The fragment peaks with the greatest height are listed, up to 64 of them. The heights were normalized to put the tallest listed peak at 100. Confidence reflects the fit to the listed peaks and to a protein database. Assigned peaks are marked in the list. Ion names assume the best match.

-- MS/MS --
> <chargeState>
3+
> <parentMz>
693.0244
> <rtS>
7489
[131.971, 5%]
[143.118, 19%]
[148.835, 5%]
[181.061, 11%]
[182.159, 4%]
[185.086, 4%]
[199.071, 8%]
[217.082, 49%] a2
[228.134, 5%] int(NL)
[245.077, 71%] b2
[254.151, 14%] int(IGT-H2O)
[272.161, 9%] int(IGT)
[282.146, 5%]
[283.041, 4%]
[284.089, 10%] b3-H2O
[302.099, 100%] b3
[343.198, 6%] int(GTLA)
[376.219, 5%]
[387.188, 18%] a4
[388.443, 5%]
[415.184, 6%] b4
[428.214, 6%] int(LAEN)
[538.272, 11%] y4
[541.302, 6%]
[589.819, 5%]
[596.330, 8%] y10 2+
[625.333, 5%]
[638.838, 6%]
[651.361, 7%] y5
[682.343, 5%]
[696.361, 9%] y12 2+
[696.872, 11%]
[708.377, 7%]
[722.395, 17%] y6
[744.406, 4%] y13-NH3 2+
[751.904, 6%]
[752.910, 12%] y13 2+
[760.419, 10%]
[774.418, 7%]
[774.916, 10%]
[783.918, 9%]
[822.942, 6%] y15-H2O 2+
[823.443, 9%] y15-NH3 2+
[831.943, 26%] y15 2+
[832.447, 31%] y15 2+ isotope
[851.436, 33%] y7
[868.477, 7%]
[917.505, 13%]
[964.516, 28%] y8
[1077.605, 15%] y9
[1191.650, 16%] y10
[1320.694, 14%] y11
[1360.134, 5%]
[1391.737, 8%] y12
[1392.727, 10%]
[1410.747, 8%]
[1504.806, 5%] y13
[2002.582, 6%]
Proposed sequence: DEGIGTLAENLLEALREHP - 99%
Calculated monoisotopic mass: 2076.0487 Da
Share of listed intensity explained: 73%
Measured neutral mass: 2076.051 Da
Residues whose order the peaks leave open: D1-E2, G5-T6, R16-P19

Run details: Enzyme: Asp-N. Recorded with HCD fragmentation (instrument: Orbitrap Exploris 480).